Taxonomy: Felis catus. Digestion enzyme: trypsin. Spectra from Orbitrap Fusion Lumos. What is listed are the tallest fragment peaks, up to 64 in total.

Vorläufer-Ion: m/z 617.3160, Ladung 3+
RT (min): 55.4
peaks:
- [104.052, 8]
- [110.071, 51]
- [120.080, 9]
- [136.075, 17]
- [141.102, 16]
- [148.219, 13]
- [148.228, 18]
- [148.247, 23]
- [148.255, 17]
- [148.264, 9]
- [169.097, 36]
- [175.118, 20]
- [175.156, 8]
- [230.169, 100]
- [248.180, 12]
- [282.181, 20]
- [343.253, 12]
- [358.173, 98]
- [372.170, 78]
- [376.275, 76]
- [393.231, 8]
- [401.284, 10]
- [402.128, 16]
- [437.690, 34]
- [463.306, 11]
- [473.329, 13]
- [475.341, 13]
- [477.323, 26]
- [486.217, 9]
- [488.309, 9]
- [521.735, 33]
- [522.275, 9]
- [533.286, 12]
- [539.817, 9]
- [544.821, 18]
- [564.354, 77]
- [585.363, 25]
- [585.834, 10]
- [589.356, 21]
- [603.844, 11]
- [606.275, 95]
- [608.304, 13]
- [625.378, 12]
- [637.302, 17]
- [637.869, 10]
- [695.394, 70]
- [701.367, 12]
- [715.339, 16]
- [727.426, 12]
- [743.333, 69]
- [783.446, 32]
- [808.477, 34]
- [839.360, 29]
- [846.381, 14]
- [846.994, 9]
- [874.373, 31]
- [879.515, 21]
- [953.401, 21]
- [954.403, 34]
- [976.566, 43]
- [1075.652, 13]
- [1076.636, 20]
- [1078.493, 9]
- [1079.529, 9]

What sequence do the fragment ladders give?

The 3+ precursor at m/z 617.3160 corresponds to a neutral mass of 1848.926 Da.

y ladder, read from the C-terminal end, beginning with water plus a proton (19.018):
y1 376.275: +357.257 = K(+229.16)
y2 477.323: +101.048 = T
y3 564.354: +87.031 = S
y4 695.394: +131.040 = M
y5 808.477: +113.083 = L/I
y6 879.515: +71.038 = A
y7 976.566: +97.051 = P
The gap from the last y ion to the whole peptide (MH+) is 873.37, which corresponds to a gap (residues unknown)

Start at 1.007 (a proton) and follow the b series from the N-terminus:
b ion 606.275: +605.268 = a gap (residues unknown)
b ion 743.333: +137.058 = H
b ion 874.373: +131.040 = M

From these steps alone: [605.268 Da]HMPALMSTK(+229.16). L = Leu or Ile.

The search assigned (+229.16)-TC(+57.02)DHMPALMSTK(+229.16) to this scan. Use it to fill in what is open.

605.268 = (+229.16)-TC(+57.02)D (calculated 605.268)
Peptide mass: 1848.930 Da (calculated).

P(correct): 99%
Fragment matches:
230.169: tag ion
606.275: b3
372.170: b4++
564.354: y3
376.275: y1
695.394: y4
743.333: b4
110.071: Imm-H
976.566: y7
169.097: internal-PA
808.477: y5
437.690: b5++
521.735: b7++
874.373: b5
477.323: y2
879.515: y6
282.181: internal-PAL
141.102: internal-PA-CO
715.339: a4
846.381: a5
486.217: b6++
104.052: Imm-M